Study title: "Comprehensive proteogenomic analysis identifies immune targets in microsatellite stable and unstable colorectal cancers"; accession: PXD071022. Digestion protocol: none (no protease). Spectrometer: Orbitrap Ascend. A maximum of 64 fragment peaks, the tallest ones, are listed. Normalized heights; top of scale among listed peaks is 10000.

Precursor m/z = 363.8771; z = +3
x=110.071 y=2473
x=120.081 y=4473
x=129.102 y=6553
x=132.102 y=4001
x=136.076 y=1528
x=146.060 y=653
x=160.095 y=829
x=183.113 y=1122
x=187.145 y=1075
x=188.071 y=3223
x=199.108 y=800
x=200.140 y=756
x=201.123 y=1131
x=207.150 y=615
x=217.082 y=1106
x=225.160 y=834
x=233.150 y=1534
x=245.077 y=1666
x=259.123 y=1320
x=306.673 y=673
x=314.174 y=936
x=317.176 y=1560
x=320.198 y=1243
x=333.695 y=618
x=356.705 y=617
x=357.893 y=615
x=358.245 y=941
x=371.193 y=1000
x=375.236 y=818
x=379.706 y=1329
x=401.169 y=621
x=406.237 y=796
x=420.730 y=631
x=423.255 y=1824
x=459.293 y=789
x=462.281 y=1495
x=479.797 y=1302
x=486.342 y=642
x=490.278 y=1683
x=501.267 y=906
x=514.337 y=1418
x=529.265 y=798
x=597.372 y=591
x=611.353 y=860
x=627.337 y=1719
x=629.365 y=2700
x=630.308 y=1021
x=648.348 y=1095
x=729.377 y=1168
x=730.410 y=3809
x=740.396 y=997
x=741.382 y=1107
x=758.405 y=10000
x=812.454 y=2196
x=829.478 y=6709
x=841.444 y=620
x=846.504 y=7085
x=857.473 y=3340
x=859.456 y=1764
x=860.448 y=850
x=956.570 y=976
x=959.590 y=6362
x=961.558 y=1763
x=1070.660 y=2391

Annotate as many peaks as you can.
ion	m/z
y1 +I	132.10
y2 +T	233.15
b3 +KTK	358.25
b5 +GV	514.34
b6 +D	629.37
b7 +E	758.41
b7(2+)	379.71
b8 +V	857.47
b6-H2O	611.35
b6-NH3(2+)	306.67
b7-H2O	740.40
b7-NH3	741.38
b7-NH3(2+)	371.19
b8-NH3(2+)	420.73
a5	486.34
a7	730.41
a8	829.48
GVDE internal	401.17

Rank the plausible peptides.
KTKGVDEVTI [98%]

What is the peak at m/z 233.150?
You are looking at y2 at m/z 233.150, which corresponds to the last 2 residues (TI), charge 1+.

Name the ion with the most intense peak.
The signal at m/z 758.405 corresponds to b7, namely the first 7 residues (KTKGVDE), charge 1+.

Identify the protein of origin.
Annexin A2 (ANXA2, P07355), residues 47 to 56; number of other genes with the same peptide: 1.

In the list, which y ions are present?
y1 and y2.